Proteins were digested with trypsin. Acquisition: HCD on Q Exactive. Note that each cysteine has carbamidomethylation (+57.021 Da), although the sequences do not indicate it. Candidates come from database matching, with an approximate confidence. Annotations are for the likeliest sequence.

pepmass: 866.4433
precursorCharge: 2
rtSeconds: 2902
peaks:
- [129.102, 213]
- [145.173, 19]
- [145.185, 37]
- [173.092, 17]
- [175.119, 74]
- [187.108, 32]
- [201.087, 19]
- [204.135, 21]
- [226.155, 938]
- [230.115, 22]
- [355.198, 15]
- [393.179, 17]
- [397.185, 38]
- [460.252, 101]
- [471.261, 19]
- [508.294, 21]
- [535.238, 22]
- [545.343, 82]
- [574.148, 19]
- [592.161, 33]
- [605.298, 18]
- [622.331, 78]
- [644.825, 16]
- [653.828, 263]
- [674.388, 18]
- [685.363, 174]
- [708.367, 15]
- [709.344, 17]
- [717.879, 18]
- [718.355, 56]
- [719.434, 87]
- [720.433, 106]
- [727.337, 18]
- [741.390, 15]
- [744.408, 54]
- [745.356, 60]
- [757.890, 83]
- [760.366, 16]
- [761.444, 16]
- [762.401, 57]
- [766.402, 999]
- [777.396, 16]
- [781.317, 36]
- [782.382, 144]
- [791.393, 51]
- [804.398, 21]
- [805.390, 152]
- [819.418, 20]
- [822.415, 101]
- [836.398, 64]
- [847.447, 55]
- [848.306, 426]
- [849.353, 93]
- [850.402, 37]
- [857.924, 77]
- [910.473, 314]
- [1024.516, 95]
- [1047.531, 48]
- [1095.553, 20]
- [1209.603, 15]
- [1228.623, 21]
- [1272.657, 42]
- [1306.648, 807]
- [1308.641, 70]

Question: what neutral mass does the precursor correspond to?
With 1.00728 as the proton mass, (m/z − 1.00728) × 2 = 1730.872 Da.

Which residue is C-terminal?
Residue: arginine (R).

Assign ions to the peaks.
175.119 y1 +R
460.252 y4 +PTS
685.363 y6 +PQ
910.473 y8 +PQ
1024.516 y9 +N
1095.553 y10 +A
1209.603 y11 +N
605.298 y11(2+)
1306.648 y12 +P
653.828 y12(2+)
717.879 y13(2+) +K
766.402 y14(2+) +P
201.087 b2 +AE
708.367 b7
822.415 b8 +N
1047.531 b10 +PQ
644.825 y12-H2O(2+)
757.890 y14-NH3(2+)
804.398 b8-H2O
805.390 b8-NH3
173.092 a2
857.924 parent-NH3(2+)
226.155 PK internal
355.198 EPK internal
397.185 PNAN internal
622.331 PKPNAN internal

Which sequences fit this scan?
AEPKPNANPQPQPTSR, probability 0.99

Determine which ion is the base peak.
The peak at m/z 766.402 belongs to y14(2+), i.e. the last 14 residues (PKPNANPQPQPTSR), charge 2+.

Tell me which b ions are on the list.
b2, b7, b8 and b10.